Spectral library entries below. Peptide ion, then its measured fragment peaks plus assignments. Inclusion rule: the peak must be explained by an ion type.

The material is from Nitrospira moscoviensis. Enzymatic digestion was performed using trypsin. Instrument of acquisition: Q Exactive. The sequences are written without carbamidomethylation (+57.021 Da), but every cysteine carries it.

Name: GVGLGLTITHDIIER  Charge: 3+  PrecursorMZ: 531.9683
110.071 / 0.19 [imm. H]; 129.102 / 1.00 [a2]; 143.117 / 0.32 [internal GL-CO]; 157.096 / 0.20 [b2]; 171.112 / 0.13 [internal GL];
175.118 / 0.20 [y1]; 187.143 / 0.13 [internal LT-CO]; 214.118 / 0.17 [b3]; 215.138 / 0.06 [internal LT]; 228.133 / 0.15 [internal GLG];
254.149 / 0.10 [internal GLT-H2O]; 272.160 / 0.09 [internal GLT]; 391.708 / 0.13 [y6^2]; 530.328 / 0.13 [y4]; 634.352 / 0.08 [y11^2];
645.357 / 0.17 [y5]; 782.415 / 0.19 [y6]; 883.457 / 0.33 [y7]; 996.538 / 0.13 [y8]; 1097.592 / 0.10 [y9]
Conf.: very strong

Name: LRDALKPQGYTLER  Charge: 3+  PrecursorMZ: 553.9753
136.075 / 0.28 [imm. Y]; 158.092 / 0.10 [y1-NH3]; 175.118 / 0.75 [y1]; 226.117 / 0.35 [internal PQ]; 253.164 / 0.22 [b2-NH3];
385.216 / 0.15 [b3]; 397.745 / 0.16 [b7^2]; 439.228 / 0.15 [b4-NH3]; 453.263 / 0.14 [b8-NH3^2]; 456.253 / 0.19 [b4];
473.735 / 0.19 [y8-NH3^2]; 482.245 / 0.38 [y8^2]; 518.289 / 0.22 [y4]; 541.345 / 0.41 [a5]; 569.337 / 0.53 [b5];
681.355 / 0.15 [y5]; 697.433 / 0.92 [b6]; 738.372 / 1.00 [y6]; 849.402 / 0.27 [y7-NH3]; 866.426 / 0.47 [y7];
963.483 / 0.55 [y8]
Conf.: very strong